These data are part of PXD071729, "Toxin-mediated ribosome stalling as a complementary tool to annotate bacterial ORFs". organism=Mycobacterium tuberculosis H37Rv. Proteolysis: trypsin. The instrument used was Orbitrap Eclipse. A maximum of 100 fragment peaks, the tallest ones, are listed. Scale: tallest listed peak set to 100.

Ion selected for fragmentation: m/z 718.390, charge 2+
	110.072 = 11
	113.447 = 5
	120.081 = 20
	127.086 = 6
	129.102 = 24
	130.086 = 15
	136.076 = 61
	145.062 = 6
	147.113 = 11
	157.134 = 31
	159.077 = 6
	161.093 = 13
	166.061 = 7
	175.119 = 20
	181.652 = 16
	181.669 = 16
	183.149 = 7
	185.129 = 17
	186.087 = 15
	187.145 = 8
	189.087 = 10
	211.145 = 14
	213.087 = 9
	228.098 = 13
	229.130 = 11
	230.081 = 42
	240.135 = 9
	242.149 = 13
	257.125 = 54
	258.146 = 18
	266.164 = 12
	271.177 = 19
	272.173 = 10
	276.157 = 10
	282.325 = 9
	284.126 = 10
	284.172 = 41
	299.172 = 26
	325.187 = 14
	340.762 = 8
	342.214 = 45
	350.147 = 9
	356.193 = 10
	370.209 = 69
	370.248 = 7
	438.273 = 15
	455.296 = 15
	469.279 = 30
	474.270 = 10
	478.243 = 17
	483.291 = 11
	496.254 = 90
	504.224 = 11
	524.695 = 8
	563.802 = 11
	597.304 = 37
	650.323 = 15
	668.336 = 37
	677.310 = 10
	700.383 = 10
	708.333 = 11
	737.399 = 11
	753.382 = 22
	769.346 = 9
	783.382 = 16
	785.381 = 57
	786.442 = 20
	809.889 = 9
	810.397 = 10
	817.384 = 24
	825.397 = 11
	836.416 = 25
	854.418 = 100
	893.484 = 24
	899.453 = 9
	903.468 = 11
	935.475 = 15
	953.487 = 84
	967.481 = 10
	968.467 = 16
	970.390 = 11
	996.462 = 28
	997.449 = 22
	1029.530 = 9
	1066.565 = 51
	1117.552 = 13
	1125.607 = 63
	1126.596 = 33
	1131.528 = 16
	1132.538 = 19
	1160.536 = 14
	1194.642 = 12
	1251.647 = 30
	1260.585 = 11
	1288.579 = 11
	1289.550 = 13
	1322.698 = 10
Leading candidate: IAGGAIVWATPDHK
Confidence: 99%
Modifications: none; Molecular formula: C66H102N18O18; Bond coverage: 12 of 13; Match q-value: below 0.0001; Source protein: Protein RecA (recA, P9WHJ3); Organism: Mycobacterium tuberculosis; Stretches of unproven order: P11-D12
Explained peaks: imm H (110.072), y1-H2O (129.102), y1-NH3 (130.086), y1 (147.113), a2 (157.134), b2 (185.129), int(AGG) (186.087), b3 (242.149), int(AGGA) (257.125), y2-H2O (266.164), a4 (271.177), y2 (284.172), b4 (299.172), a5 (342.214), int(PDH) (350.147), b5 (370.209), a6 (455.296), y4-H2O (478.243), b6 (483.291), y4 (496.254), y5 (597.304), y6-H2O (650.323), y6 (668.336), y7-H2O (836.416), y7 (854.418), y8-H2O (935.475), y8 (953.487), y9 (1066.565), y11 (1194.642), y12 (1251.647), y13 (1322.698)